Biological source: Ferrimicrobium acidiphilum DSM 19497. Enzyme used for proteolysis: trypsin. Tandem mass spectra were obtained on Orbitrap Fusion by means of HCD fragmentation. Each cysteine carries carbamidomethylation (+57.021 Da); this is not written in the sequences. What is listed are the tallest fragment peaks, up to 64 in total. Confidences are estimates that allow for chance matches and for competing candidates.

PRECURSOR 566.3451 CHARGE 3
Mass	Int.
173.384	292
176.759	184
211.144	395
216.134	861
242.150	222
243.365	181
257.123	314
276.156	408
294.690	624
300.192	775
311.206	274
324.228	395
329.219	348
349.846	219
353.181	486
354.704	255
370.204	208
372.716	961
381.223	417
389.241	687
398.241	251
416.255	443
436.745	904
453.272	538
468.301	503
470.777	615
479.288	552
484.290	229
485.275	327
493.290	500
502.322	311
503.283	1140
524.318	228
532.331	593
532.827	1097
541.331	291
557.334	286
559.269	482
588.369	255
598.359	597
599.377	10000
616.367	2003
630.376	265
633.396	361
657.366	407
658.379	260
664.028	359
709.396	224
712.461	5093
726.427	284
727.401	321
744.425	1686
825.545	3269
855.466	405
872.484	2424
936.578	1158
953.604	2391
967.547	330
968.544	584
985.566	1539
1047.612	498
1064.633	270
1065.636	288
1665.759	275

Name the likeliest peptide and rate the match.
SKISSIQQLLPLLEK
Estimated probability: 0.99

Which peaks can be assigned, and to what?
211.144 (internal LP); 216.134 (b2); 242.150 (internal IQ); 257.123 (internal QQ); 276.156 (y2); 300.192 (y5 2+); 311.206 (b3-H2O); 324.228 (internal LLP); 329.219 (b3); 372.716 (b7 2+); 389.241 (y3); 398.241 (b4-H2O); 416.255 (b4); 436.745 (b8 2+); 453.272 (internal PLLE); 468.301 (y8-H2O 2+); 485.275 (b5-H2O); 493.290 (b9 2+); 502.322 (y4); 503.283 (b5); 532.331 (y9-H2O 2+); 541.331 (y9 2+); 588.369 (a6); 598.359 (b11 2+); 599.377 (y5); 616.367 (b6); 712.461 (y6); 727.401 (b7-NH3); 744.425 (b7); 825.545 (y7); 855.466 (b8-NH3); 872.484 (b8); 936.578 (y8-NH3); 953.604 (y8); 968.544 (b9-NH3); 985.566 (b9); 1064.633 (y9-NH3); 1065.636 (y9-NH3 iso1)